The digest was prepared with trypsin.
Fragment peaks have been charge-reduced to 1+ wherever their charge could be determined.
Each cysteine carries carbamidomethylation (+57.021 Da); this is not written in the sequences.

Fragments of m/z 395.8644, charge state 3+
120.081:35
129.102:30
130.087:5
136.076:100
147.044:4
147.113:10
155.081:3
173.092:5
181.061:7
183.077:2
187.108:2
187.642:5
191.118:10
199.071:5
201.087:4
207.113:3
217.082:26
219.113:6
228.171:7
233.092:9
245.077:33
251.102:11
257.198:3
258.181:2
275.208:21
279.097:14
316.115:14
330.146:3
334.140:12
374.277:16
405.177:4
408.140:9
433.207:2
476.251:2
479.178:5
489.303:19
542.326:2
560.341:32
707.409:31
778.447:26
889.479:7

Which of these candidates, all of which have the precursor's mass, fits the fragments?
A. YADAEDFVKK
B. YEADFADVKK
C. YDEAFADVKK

C - YDEAFADVKK. Matched b and y ions by option: 5 for A, 8 for B and 11 for C.

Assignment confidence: very strong, 99%
Ions assigned:
120.081  Imm-F
129.102  y1-H2O
130.087  y1-NH3
136.076  Imm-Y
147.113  y1
173.092  int(EA-CO)
183.077  int(EA-H2O)
187.642  y3 2+
191.118  int(AF-CO)
201.087  int(EA)
217.082  int(DE-CO)
219.113  int(AF)
228.171  int(VK)
245.077  int(DE)
251.102  a2
257.198  y2-H2O
258.181  y2-NH3
275.208  y2
279.097  b2
316.115  int(DEA)
334.140  int(FAD)
374.277  y3
405.177  int(AFAD)
408.140  b3
433.207  int(FADV)
479.178  b4
489.303  y4
542.326  y5-H2O
560.341  y5
707.409  y6
778.447  y7
889.479  y8-H2O